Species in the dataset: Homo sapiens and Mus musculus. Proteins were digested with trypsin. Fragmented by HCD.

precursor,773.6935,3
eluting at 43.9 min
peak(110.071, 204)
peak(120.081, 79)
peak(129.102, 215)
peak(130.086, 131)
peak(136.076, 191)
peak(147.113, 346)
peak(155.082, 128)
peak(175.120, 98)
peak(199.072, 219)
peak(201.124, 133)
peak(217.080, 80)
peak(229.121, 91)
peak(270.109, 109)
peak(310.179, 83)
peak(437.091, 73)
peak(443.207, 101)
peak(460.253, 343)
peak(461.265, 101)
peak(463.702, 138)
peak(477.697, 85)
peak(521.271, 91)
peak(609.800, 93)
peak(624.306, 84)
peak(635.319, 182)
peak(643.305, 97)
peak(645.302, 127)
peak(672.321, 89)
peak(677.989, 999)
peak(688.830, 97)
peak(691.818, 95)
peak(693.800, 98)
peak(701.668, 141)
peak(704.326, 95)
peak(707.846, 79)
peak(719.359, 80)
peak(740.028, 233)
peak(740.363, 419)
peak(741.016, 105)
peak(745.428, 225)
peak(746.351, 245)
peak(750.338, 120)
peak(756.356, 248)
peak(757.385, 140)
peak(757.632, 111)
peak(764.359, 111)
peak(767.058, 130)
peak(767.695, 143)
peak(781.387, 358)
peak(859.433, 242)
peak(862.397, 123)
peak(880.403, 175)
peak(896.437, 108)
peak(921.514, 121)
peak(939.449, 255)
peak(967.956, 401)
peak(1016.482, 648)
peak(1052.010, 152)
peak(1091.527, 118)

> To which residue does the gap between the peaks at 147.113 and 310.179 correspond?
The two peaks differ by 163.066; this matches tyrosine (Y), residue mass 163.063.

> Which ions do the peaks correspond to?
129.102: y1-18, 130.086: y1-17, 136.076: imm(Y), 147.113: y1, 199.072: b2-18, 217.080: b2, 270.109: b3-18, 310.179: y2, 521.271: y4, 624.306: y10(2+), 635.319: y5, 677.989: y17(3+), 701.668: y18(3+), 750.338: y6, 767.695: prec-18(3+), 781.387: y12(2+), 859.433: y14(2+), 939.449: y15(2+), 967.956: y16(2+), 1016.482: y17(2+), 1052.010: y18(2+), 1091.527: y9

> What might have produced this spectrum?
ESAPGC[Carbamidomethyl]GVWQRPMIDNPNYK - very high, 99%